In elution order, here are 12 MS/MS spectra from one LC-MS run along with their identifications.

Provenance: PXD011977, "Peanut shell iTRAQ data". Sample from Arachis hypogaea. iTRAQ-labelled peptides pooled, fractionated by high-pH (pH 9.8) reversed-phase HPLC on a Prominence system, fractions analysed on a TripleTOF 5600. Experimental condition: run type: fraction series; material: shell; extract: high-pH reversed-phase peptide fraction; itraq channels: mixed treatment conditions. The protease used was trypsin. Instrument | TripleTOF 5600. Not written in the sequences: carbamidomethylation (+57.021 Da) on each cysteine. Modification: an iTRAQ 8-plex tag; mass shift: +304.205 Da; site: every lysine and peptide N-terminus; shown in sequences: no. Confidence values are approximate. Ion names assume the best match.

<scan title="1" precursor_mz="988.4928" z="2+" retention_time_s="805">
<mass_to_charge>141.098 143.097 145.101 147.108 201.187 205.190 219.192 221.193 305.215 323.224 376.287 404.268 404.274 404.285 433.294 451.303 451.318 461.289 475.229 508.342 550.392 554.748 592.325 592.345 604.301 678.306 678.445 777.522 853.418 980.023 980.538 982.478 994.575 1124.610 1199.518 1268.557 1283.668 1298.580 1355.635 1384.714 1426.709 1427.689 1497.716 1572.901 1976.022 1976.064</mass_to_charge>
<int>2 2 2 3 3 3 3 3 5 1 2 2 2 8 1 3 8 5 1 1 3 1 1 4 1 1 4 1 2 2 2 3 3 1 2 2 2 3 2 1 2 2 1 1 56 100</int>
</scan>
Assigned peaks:
m/z 305.215: intact tag
m/z 376.287: a1
m/z 404.285: b1
m/z 451.318: y1
m/z 550.392: y2
m/z 592.345: b3
m/z 678.445: y4
m/z 777.522: y5
m/z 853.418: b5
m/z 980.023: precursor-17^2+
m/z 982.478: b6
m/z 994.575: y7
m/z 1199.518: b8
m/z 1283.668: y9
m/z 1298.580: b9
m/z 1355.635: b10
m/z 1384.714: y10
m/z 1497.716: y11-18
Leading candidate: VGMTCEGCVGAVK - 99%
Modified residues: only the fixed ones
Calculated monoisotopic mass: 1975.0150 Da
Measured neutral mass: 1974.971 Da
Order not fixed by the main ion series: G2-M3, G7-C8

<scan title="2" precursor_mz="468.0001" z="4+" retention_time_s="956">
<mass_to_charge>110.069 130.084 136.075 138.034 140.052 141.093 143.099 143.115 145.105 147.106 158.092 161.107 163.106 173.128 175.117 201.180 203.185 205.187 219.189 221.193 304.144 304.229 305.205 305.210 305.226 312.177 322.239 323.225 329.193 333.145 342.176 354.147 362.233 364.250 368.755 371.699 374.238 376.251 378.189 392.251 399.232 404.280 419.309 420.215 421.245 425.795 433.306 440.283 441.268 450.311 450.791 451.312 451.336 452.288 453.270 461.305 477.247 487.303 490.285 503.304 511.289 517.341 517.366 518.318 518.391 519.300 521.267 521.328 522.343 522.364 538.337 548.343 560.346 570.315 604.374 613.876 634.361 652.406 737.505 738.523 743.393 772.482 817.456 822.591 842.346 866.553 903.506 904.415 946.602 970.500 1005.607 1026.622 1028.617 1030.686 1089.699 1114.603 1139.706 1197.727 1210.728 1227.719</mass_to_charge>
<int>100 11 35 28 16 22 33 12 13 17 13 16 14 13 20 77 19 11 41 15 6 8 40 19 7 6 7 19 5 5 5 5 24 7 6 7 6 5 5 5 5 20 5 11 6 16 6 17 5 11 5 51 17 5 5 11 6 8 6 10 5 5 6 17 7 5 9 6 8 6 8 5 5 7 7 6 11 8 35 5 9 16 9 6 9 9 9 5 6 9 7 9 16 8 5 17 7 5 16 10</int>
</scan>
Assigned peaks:
m/z 110.069: Imm-H
m/z 158.092: y1-17
m/z 175.117: y1
m/z 305.210: intact tag
m/z 362.233: b1
m/z 433.306: a2
m/z 461.305: b2
m/z 518.318: b3
m/z 842.346: y8
Leading candidate: GVGPVSLIGGEHDGDR - 90%
Modified residues: only the fixed ones
Calculated monoisotopic mass: 1867.9695 Da
Measured neutral mass: 1867.971 Da
Order not fixed by the main ion series: P4-I8, G9-D15

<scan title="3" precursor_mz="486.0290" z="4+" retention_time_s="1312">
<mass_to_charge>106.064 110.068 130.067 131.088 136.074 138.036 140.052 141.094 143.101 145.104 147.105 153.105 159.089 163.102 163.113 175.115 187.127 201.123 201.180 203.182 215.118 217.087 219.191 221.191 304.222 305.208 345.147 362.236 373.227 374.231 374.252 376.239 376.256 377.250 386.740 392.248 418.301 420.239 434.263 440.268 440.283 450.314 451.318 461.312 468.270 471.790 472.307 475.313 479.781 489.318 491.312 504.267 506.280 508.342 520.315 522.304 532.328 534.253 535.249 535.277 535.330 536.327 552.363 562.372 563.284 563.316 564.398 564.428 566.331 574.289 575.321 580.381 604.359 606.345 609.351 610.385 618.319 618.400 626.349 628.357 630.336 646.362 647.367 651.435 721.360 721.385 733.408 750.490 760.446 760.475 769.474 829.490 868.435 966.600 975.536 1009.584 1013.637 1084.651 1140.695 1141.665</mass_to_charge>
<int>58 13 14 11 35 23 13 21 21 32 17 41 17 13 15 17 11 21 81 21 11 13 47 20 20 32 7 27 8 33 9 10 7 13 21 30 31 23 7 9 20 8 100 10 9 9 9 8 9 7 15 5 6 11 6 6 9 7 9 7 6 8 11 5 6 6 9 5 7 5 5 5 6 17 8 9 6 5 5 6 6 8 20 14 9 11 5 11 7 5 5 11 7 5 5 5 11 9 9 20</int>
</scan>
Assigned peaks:
m/z 418.301: b1
m/z 440.283: y5^2+
m/z 451.318: y1
m/z 564.398: y2
m/z 630.336: b3-17
m/z 647.367: b3
m/z 651.435: y3
m/z 750.490: y4
m/z 760.446: b4
m/z 975.536: b6
Leading candidate: INDISQSEVSLK - 99%
Modified residues: only the fixed ones
Calculated monoisotopic mass: 1940.1040 Da
Measured neutral mass: 1940.087 Da
Order not fixed by the main ion series: N2-D3, S5-Q6

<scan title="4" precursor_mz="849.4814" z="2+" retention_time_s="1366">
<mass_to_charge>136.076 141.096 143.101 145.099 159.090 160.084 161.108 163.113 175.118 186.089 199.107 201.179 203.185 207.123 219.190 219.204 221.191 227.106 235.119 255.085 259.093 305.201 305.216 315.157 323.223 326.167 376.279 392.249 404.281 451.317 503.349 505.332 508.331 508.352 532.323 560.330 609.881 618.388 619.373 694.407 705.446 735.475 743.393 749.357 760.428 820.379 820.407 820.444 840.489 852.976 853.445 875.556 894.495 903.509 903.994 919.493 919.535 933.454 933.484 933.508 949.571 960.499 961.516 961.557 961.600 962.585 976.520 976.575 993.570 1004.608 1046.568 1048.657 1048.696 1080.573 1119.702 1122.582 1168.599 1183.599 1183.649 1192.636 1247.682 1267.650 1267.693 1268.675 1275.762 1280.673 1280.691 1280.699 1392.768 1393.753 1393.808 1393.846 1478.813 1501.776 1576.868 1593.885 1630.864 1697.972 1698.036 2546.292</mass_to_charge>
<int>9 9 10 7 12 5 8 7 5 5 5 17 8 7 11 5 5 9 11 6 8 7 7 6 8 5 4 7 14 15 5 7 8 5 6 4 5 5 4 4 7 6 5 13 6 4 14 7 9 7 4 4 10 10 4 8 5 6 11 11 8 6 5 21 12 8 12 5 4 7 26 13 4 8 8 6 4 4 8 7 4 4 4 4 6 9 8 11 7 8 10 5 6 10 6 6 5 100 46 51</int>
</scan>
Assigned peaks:
m/z 305.216: intact tag
m/z 392.249: b1
m/z 451.317: y1
m/z 505.332: b2
m/z 694.407: y3
m/z 705.446: b4
m/z 840.489: precursor-18^2+
m/z 875.556: b6
m/z 919.493: y5-17
m/z 976.520: y6-17
m/z 993.570: y6
m/z 1004.608: b7
m/z 1080.573: y7
m/z 1247.682: b9
Leading candidate: SLISGLENEK - 90%
Modified residues: only the fixed ones
Calculated monoisotopic mass: 1696.9821 Da
Measured neutral mass: 1696.948 Da
Order not fixed by the main ion series: G5-L6, N8-E9

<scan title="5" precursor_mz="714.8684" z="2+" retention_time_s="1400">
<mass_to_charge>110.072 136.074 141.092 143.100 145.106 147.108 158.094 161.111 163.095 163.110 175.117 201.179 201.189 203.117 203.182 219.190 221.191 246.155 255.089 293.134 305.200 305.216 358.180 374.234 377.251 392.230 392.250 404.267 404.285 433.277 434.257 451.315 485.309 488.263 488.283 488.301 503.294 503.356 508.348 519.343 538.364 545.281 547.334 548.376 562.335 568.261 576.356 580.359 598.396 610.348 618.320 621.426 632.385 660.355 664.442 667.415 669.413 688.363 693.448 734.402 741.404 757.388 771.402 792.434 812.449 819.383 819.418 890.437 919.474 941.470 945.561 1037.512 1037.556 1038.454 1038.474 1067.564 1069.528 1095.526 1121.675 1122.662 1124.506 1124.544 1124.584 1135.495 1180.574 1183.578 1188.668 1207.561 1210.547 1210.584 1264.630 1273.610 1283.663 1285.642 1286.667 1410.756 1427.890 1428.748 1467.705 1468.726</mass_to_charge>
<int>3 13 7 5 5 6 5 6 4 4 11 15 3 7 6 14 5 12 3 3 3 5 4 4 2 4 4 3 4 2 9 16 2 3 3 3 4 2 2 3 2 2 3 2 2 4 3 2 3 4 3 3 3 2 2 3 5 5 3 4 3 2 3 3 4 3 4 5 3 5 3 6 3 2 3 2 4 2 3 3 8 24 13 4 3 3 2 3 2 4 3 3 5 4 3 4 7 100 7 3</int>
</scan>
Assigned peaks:
m/z 158.094: y1-17
m/z 175.117: y1
m/z 246.155: y2
m/z 392.250: b1
m/z 488.283: y4
m/z 610.348: b3
m/z 688.363: y6
m/z 741.404: b4
m/z 819.418: y7
m/z 890.437: y8
m/z 941.470: b6
m/z 1037.512: y9
m/z 1183.578: b8
m/z 1428.748: precursor
Leading candidate: SFAMAELEAR - 90%
Modified residues: only the fixed ones
Calculated monoisotopic mass: 1427.7386 Da
Measured neutral mass: 1427.722 Da
Order not fixed by the main ion series: A5-E6, L7-E8

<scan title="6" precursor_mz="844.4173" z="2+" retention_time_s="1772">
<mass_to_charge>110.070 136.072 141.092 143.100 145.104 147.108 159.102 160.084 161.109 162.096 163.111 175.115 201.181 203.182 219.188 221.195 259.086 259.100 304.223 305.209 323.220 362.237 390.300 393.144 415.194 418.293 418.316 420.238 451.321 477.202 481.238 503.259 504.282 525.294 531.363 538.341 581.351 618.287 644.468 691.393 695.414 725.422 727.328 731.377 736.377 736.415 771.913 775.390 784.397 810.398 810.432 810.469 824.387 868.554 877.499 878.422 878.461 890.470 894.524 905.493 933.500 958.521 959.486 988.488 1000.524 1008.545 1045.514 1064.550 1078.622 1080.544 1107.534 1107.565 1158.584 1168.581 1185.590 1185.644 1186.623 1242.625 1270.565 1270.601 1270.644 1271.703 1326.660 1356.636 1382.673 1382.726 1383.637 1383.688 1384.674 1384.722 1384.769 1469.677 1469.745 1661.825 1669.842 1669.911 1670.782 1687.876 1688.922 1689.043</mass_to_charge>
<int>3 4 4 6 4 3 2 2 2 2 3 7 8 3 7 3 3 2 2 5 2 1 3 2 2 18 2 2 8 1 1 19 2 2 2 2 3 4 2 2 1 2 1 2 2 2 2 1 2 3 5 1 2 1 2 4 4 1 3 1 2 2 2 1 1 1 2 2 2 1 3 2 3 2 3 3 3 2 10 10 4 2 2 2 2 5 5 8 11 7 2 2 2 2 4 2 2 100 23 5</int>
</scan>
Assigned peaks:
m/z 390.300: a1
m/z 415.194: y3-17
m/z 418.293: b1
m/z 503.259: y4
m/z 581.351: b2
m/z 618.287: y5
m/z 695.414: b3
m/z 731.377: y6
m/z 810.432: b4
m/z 878.422: y7
m/z 1168.581: b7-17
m/z 1185.590: b7
m/z 1270.565: y10
m/z 1384.722: b9
Leading candidate: IYNDFIDAQER - 99%
Modified residues: only the fixed ones
Calculated monoisotopic mass: 1686.8520 Da
Measured neutral mass: 1686.820 Da
Order not fixed by the main ion series: A8-Q9, E10-R11

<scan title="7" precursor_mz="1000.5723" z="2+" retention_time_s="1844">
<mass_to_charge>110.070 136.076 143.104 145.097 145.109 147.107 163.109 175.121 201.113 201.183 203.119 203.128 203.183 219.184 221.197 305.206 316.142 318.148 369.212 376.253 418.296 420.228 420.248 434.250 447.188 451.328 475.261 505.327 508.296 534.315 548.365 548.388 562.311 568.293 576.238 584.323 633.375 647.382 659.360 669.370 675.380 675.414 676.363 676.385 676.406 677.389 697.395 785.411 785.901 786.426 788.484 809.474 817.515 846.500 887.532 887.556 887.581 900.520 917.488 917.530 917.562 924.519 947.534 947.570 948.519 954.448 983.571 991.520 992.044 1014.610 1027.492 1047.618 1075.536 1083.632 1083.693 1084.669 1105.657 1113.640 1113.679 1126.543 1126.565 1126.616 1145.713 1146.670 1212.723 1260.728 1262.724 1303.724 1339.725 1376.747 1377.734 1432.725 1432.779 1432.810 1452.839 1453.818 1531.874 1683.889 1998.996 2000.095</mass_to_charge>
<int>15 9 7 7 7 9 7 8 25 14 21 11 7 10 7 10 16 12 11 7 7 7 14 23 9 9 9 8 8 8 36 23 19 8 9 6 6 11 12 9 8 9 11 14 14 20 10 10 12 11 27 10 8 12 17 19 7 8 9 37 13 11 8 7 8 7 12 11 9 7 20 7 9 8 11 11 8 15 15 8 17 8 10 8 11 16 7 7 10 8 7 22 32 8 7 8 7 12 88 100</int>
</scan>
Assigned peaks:
m/z 434.250: b1
m/z 534.315: a2
m/z 548.365: y2
m/z 562.311: b2
m/z 788.484: b4
m/z 887.556: y5
m/z 917.530: b5
m/z 1113.640: b7
m/z 1212.723: y8
m/z 1339.725: b9
m/z 1452.839: b10
m/z 1531.874: b11-18
Leading candidate: EQLLEPVPELPK - 99%
Modified residues: only the fixed ones
Calculated monoisotopic mass: 1999.1815 Da
Measured neutral mass: 1999.130 Da
Order not fixed by the main ion series: P6-V7, P8-E9, P11-K12

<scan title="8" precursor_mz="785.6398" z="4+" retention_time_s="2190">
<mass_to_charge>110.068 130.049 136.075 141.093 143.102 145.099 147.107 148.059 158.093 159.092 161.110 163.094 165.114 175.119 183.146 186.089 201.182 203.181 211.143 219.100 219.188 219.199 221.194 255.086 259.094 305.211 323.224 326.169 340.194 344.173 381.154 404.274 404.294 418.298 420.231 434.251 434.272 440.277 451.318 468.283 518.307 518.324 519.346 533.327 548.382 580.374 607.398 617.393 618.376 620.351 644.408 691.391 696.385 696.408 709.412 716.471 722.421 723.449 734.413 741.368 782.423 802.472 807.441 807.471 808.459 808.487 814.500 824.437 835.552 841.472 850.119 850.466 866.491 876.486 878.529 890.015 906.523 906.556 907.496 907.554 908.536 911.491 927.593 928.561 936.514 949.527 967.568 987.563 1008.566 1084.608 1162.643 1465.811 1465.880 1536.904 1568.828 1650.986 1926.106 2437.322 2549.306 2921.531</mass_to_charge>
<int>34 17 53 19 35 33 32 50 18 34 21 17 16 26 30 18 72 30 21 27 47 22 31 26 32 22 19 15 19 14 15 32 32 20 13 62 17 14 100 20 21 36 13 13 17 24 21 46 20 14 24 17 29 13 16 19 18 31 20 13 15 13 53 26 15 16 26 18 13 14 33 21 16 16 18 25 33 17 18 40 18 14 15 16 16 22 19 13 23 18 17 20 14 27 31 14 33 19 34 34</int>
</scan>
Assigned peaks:
m/z 130.049: y1-18
m/z 148.059: y1
m/z 219.100: y2
m/z 404.274: b1
m/z 518.324: b2
m/z 617.393: b3
m/z 716.471: b4
m/z 807.441: b16^3+
m/z 850.119: b17^3+
m/z 890.015: b11^2+
m/z 1084.608: b14^2+
m/z 1465.880: b8
m/z 1536.904: b9
m/z 1926.106: b12
m/z 2921.531: b20
Leading candidate: VNVVSKDDALEFIEHDQMQNAE - 99%
Modified residues: only the fixed ones
Calculated monoisotopic mass: 3138.5753 Da
Measured neutral mass: 3138.530 Da
Order not fixed by the main ion series: S5-D8, L10-E11, I13-E14, H15-D16, M18-N20

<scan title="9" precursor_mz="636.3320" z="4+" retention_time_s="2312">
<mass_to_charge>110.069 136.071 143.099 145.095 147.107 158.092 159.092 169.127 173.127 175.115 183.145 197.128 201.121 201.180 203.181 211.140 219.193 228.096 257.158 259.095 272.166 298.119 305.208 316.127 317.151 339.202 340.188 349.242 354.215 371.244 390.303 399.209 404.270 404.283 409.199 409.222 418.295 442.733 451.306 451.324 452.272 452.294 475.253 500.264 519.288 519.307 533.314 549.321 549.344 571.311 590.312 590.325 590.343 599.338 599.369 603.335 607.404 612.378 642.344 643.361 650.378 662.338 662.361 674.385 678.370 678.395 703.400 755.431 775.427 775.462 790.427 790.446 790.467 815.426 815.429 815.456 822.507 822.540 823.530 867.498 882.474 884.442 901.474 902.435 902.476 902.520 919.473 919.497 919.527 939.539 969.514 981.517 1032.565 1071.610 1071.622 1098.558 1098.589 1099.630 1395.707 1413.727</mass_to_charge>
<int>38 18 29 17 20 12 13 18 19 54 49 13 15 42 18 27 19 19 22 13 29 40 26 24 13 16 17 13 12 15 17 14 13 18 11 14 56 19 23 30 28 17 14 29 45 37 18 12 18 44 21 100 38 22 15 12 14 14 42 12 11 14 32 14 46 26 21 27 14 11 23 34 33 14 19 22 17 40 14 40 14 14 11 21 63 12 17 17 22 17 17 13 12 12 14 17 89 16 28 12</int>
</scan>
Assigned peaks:
m/z 110.069: Imm-H
m/z 158.092: y1-17
m/z 257.158: y2-17
m/z 340.188: internal PLE
m/z 390.303: a1
m/z 418.295: b1
m/z 442.733: b5-18^2+
m/z 500.264: b6^2+
m/z 519.288: y5
m/z 549.344: b2
m/z 590.325: y6
m/z 650.378: a3
m/z 678.370: b3
m/z 703.400: y7
m/z 790.446: y8
m/z 815.429: b4
m/z 901.474: y9-18
m/z 902.476: b5
m/z 919.473: y9
m/z 981.517: b6-18
m/z 1032.565: y10
m/z 1098.589: b7
m/z 1395.707: b10-18
m/z 1413.727: b10
Leading candidate: IMEHSPVPMSPLESLASSAVR - 99%
Modified residues: only the fixed ones
Calculated monoisotopic mass: 2541.3238 Da
Measured neutral mass: 2541.299 Da
Order not fixed by the main ion series: P8-S10, S17-R21

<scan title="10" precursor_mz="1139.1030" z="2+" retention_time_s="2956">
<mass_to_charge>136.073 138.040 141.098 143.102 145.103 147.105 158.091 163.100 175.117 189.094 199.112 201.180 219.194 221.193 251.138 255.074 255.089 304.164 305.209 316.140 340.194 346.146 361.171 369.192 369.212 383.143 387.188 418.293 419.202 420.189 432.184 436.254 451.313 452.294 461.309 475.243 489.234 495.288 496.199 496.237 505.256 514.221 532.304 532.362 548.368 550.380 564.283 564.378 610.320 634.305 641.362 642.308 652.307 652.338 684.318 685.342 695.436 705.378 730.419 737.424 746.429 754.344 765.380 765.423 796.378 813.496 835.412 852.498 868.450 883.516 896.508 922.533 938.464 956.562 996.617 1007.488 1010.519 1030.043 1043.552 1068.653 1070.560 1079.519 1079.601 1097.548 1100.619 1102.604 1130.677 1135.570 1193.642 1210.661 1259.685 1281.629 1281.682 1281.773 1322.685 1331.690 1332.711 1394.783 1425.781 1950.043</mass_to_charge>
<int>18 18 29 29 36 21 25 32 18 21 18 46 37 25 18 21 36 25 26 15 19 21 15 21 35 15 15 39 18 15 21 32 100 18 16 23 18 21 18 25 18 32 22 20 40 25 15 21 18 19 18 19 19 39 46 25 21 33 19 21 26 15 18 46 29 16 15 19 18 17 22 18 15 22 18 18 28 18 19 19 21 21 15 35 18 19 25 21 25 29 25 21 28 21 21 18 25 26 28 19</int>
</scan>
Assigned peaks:
m/z 436.254: b1
m/z 451.313: y1
m/z 495.288: a2
m/z 634.305: b3-18
m/z 652.338: b3
m/z 695.436: y3
m/z 737.424: a4
m/z 765.423: b4
m/z 883.516: y5
m/z 996.617: y6
m/z 1010.519: b7
m/z 1079.519: b8-18
m/z 1097.548: b8
m/z 1281.682: b10
Leading candidate: MSELSGTSLALTSMLK - 99%
Modified residues: only the fixed ones
Calculated monoisotopic mass: 2276.2581 Da
Measured neutral mass: 2276.191 Da
Order not fixed by the main ion series: S2-E3, S5-T7, L9-A10, T12-S13, M14-L15

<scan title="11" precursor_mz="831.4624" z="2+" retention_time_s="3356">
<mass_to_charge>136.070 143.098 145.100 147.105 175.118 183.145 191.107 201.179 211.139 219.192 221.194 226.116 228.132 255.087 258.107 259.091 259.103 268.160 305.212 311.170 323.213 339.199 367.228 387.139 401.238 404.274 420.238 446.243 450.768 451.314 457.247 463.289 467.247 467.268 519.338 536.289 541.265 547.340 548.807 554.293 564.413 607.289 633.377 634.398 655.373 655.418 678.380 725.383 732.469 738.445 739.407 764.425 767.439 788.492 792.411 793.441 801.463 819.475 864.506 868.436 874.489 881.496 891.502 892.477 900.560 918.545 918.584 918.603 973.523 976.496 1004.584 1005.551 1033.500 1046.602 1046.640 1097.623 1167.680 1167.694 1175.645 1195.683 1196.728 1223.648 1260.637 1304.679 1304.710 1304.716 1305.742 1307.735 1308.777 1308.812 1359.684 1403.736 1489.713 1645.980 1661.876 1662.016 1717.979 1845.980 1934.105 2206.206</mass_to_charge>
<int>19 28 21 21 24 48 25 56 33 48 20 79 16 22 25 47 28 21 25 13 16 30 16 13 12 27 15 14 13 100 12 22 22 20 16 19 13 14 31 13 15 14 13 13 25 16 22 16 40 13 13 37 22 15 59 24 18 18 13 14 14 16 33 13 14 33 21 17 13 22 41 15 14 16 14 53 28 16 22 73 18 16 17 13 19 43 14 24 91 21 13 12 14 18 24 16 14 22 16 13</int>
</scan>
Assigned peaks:
m/z 519.338: b2
m/z 633.377: b3
m/z 801.463: b5-18
m/z 819.475: b5
m/z 918.545: b6
m/z 1046.602: b7
m/z 1175.645: b8
m/z 1304.679: b9
Leading candidate: TLNVSVQEEIIL - 90%
Modified residues: only the fixed ones
Calculated monoisotopic mass: 1660.9554 Da
Measured neutral mass: 1660.910 Da
Order not fixed by the main ion series: T1-L2, V4-S5

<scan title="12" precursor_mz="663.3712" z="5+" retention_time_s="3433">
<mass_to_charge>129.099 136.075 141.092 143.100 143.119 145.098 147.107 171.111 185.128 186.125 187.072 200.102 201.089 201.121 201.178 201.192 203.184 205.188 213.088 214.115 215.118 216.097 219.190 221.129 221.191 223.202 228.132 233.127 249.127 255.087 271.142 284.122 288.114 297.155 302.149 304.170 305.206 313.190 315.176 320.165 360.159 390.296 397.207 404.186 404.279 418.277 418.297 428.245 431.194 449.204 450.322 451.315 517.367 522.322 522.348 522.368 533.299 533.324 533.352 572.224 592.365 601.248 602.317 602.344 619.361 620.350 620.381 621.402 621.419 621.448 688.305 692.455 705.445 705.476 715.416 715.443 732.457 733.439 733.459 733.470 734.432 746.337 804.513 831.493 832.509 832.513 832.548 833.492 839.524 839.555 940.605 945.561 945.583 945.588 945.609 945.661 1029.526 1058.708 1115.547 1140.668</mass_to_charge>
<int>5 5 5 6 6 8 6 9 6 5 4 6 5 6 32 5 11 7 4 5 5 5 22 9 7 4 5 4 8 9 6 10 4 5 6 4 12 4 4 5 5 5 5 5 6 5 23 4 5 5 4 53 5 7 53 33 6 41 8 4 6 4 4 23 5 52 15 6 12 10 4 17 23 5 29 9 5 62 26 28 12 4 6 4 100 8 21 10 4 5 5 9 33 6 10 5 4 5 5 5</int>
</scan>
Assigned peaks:
m/z 143.119: internal IG-28
m/z 171.111: internal IG
m/z 185.128: internal LA
m/z 187.072: internal DA
m/z 200.102: internal AQ
m/z 201.121: internal SL
m/z 216.097: internal NT
m/z 228.132: internal IGG
m/z 390.296: a1
m/z 418.297: b1
m/z 449.204: internal AETF
m/z 451.315: y1
m/z 522.348: y2
m/z 533.324: b2
m/z 592.365: a3
m/z 602.344: b3-18
m/z 620.350: b3
m/z 621.419: y3
m/z 692.455: y4
m/z 705.445: a4
m/z 715.416: b4-18
m/z 733.439: b4
m/z 804.513: a5
m/z 832.509: b5
m/z 839.524: y5
m/z 945.588: b6
m/z 1140.668: y8
Leading candidate: LDSLVIIGGVTSNTDAAQLAETFAVAK - 90%
Modified residues: only the fixed ones
Calculated monoisotopic mass: 3311.8438 Da
Measured neutral mass: 3311.820 Da
Order not fixed by the main ion series: I7-L19, A20-T22